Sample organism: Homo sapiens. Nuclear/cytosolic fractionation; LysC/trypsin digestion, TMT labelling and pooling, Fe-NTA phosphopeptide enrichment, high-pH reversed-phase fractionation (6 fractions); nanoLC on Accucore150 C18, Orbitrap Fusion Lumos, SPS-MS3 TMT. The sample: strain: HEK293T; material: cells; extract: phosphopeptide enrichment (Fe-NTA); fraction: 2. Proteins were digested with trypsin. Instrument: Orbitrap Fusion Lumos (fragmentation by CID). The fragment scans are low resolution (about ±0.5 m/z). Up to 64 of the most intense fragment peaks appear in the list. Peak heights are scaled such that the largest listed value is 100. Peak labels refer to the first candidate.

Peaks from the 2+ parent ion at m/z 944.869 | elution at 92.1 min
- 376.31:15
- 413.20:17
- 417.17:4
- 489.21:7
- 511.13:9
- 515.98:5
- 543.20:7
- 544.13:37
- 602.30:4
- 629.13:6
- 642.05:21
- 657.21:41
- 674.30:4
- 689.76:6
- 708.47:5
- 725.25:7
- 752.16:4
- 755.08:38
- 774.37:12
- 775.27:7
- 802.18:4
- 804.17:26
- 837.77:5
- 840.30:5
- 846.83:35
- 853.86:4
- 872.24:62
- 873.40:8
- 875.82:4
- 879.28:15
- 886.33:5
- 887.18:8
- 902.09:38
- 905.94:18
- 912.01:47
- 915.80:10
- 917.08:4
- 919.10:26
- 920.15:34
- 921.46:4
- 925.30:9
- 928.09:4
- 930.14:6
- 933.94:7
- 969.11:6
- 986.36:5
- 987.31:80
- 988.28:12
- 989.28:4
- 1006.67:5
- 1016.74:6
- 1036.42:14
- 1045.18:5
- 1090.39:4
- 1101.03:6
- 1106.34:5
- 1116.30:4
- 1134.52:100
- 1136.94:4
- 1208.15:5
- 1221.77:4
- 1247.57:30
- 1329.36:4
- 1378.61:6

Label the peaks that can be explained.
1134.52 y7; 987.31 y6; 872.24 y5; 657.21 b6-98; 755.08 b6; 902.09 b7; 544.13 b5-98; 1247.57 y8; 804.17 b7-98; 919.10 b8-98; 642.05 b5; 413.20 b4-98; 376.31 y1; 1036.42 y7-98; 774.37 y5-98; 988.28 y6 iso1; 511.13 b4; 873.40 y5 iso1; 543.20 y2; 1378.61 y9; 689.76 y9^2+; 840.30 y12^2+; 1116.30 y7-18; 674.30 y3

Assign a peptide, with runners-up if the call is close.
(+42.01)-S(+79.97)GDEMIFDPTMS(+79.97)K(+229.16)
How sure: 99%